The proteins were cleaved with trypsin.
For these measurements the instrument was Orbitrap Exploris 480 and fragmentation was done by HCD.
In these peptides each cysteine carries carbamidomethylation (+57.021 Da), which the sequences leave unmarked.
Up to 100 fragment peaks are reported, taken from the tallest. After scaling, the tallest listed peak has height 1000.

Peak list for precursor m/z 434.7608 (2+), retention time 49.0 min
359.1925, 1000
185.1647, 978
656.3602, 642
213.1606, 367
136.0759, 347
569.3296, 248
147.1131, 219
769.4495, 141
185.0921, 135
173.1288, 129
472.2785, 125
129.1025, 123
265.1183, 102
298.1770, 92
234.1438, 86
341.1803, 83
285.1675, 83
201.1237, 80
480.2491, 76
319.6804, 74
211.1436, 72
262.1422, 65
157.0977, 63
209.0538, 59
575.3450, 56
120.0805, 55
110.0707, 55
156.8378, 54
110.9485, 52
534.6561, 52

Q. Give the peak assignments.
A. 147.1131 y1 | 262.1422 y2 | 359.1925 y3 | 472.2785 y4 | 569.3296 y5 | 285.1675 y5^2+ | 656.3602 y6 | 769.4495 y7 | 213.1606 b2 | 129.1025 y1-H2O | 341.1803 y3-H2O | 319.6804 y6-H2O^2+ | 185.1647 a2 | 157.0977 int. SP-CO | 173.1288 int. LS-CO | 185.0921 int. SP | 201.1237 int. LS | 211.1436 int. PL | 298.1770 int. LSP

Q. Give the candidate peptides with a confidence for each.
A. VLSPLPDK
How sure: 99%